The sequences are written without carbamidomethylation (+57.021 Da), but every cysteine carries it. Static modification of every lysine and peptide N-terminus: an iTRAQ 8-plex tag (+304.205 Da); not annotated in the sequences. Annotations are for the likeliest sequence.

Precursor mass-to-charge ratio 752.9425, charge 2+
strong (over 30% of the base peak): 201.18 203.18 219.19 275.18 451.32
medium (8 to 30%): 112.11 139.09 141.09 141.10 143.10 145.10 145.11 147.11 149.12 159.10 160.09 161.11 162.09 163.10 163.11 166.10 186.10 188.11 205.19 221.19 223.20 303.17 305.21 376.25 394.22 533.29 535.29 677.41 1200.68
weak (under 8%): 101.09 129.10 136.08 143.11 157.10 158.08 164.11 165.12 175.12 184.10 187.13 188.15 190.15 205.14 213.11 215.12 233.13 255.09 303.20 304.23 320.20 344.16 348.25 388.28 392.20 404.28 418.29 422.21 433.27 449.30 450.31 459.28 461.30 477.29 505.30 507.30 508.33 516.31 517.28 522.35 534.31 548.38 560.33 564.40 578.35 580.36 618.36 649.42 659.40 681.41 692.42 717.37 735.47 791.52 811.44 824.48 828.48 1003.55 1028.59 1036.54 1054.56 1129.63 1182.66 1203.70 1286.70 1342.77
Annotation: 451.32: y1 +K, 580.36: y2 +E, 681.41: y3 +T, 828.48: y4 +F, 1028.59: y6 +TV, 1129.63: y7 +T, 376.25: b1 +A, 477.29: b2 +T, 578.35: b3 +T, 677.41: b4 +V, 824.48: b5 +F, 1054.56: b7 +TE, 811.44: y4-NH3, 459.28: b2-H2O, 560.33: b3-H2O, 659.40: b4-H2O, 1036.54: b7-H2O, 348.25: a1, 449.30: a2, 649.42: a4, 305.21: intact tag
Sequences that fit:
- ATTVFTEK (prob. 99%)
Mods: only the fixed ones
Formula: C54[13C]14H113N15[15N]2O20
Monoisotopic mass: 1503.8758 Da
Explained intensity: 22%
Bond coverage: 7 of 7
Observed mass: 1503.870 Da
Stretches of unproven order: none

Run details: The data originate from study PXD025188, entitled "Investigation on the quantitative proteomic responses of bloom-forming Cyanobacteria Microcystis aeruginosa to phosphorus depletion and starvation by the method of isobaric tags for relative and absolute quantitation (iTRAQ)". The sample originates from Microcystis aeruginosa. Conditions of this sample: strain: FACHB-905; material: cells; medium: BG-11 with varied phosphorus; time: 7 days; mixed conditions: phosphorus 5.4 mg/L (2 replicates), 0.054 mg/L (3 replicates), 0 mg/L (3 replicates); fraction: SCX fraction 6. Cleavage enzyme: trypsin. Mass spectrometer: Q Exactive HF. Fragmentation method: HCD.